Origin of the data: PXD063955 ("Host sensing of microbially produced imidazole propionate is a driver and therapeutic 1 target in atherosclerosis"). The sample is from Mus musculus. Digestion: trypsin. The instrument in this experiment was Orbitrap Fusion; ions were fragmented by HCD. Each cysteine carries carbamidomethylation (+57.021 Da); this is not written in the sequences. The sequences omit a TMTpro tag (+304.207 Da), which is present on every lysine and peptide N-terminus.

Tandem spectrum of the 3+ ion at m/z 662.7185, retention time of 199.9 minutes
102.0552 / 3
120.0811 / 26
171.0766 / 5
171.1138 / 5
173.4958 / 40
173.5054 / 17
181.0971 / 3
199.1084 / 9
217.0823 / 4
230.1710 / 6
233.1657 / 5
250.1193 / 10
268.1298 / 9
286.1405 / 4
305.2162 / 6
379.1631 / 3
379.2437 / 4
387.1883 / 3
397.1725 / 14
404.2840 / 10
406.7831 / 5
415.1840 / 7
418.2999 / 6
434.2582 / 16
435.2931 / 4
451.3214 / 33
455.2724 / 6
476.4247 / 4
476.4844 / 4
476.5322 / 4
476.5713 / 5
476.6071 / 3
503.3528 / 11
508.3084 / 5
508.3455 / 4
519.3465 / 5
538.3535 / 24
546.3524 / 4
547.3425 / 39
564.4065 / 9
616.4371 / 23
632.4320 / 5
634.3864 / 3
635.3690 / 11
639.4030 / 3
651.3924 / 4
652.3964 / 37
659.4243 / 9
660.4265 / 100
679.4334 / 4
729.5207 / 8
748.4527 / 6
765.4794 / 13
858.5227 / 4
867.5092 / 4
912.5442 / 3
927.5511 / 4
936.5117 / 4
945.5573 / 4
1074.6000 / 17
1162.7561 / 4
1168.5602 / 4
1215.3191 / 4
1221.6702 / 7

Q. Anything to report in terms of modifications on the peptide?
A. No, none to report.

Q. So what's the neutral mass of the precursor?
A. In daltons, 1985.134, from (m/z − 1.00728) × 3.

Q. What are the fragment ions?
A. 451.3214 is y1, 538.3535 is y2, 652.3964 is y3, 765.4794 is y4, 912.5442 is y5, 434.2582 is b1, 547.3425 is b2, 660.4265 is b3, 858.5227 is b5, 945.5573 is b6, 1074.6000 is b7, 1221.6702 is b8, 634.3864 is y3-H2O, 635.3690 is y3-NH3, 748.4527 is y4-NH3, 927.5511 is b6-H2O, 519.3465 is a2, 632.4320 is a3, 171.1138 is int. PT-CO, 181.0971 is int. PT-H2O, 199.1084 is int. PT, 217.0823 is int. SE, 268.1298 is int. PTS-H2O, 286.1405 is int. PTS, 415.1840 is int. PTSE, 102.0552 is imm(E), 120.0811 is imm(F), 305.2162 is tag ion

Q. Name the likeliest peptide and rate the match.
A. EIIPTSEFINSK - 0.99